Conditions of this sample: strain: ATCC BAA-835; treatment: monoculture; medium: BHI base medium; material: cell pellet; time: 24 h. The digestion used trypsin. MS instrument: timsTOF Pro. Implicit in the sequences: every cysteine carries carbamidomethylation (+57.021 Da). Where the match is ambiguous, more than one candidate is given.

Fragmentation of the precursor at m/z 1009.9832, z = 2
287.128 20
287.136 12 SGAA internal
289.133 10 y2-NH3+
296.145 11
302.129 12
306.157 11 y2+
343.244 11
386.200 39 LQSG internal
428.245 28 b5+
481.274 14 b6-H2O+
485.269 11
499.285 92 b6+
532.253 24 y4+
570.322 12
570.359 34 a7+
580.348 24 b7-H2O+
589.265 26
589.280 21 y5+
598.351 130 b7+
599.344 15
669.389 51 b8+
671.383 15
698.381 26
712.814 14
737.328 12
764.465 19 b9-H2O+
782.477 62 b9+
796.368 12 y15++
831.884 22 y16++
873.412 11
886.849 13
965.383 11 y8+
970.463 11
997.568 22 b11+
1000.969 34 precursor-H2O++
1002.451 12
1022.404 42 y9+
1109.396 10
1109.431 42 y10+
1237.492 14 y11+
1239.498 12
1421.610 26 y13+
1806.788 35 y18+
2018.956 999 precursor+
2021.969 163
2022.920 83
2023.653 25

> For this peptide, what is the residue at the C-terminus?
Arginine, symbol R.

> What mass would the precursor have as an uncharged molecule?
Using (m/z − 1.00728) × 2, the mass is 2017.952 Da.

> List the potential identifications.
LVSGAAVALQSGNDM[Oxidation]GPEMR (near certain, 99%)